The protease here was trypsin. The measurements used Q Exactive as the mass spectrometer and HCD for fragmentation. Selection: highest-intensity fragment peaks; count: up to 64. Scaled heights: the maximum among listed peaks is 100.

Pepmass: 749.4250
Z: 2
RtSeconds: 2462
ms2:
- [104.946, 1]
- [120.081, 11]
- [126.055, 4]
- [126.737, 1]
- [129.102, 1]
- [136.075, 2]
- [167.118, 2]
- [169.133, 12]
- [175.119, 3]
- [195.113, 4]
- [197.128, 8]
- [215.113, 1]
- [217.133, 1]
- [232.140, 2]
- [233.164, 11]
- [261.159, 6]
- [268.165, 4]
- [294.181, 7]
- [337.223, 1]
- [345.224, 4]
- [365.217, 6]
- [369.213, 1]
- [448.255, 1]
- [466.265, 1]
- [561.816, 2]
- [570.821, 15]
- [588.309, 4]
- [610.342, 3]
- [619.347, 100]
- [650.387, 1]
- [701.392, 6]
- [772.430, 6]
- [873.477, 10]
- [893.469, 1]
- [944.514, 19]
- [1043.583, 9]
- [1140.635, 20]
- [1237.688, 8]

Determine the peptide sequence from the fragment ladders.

For precursor m/z 749.4250 and charge 2+: neutral mass 1496.835 Da.

y series, C-terminal residue first, counted from water plus a proton (19.018):
y1 175.119: +156.101 = R
y2 232.140: +57.021 = G
y3 345.224: +113.084 = L/I
y5 588.309: +243.085 = possibly D + Q, or E + N, or G + W
y6 701.392: +113.083 = L/I
y7 772.430: +71.038 = A
y8 873.477: +101.047 = T
y9 944.514: +71.037 = A
y10 1043.583: +99.069 = V
y11 1140.635: +97.052 = P
y12 1237.688: +97.053 = P
Beyond the last y ion, up to the whole peptide (MH+): 260.15 = possibly F + L/I

These singly charged ions give only part of the sequence: <gap 260.15>PPVATAL<gap 243.085>LGR. L is written for L/I.

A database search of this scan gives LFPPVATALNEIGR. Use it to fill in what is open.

Gap 260.15 -> LF (260.152)
Gap 243.085 -> NE (243.086)
Total: 1496.835 Da calculated, 1496.835 Da from the precursor.

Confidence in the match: 99%
Fragment annotation: F immonium = 120.081 | internal-PP-CO = 167.118 | internal-PV-CO = 169.133 | y1 = 175.119 | internal-PP = 195.113 | internal-PV = 197.128 | y2-NH3 = 215.113 | y2 = 232.140 | a2 = 233.164 | b2 = 261.159 | internal-PVA = 268.165 | internal-PPV = 294.181 | y3 = 345.224 | internal-PPVA = 365.217 | internal-PVAT = 369.213 | internal-PPVAT = 466.265 | y11-H2O^2 = 561.816 | y11^2 = 570.821 | y5 = 588.309 | y12-H2O^2 = 610.342 | y12^2 = 619.347 | y6 = 701.392 | y7 = 772.430 | y8 = 873.477 | y9 = 944.514 | y10 = 1043.583 | y11 = 1140.635 | y12 = 1237.688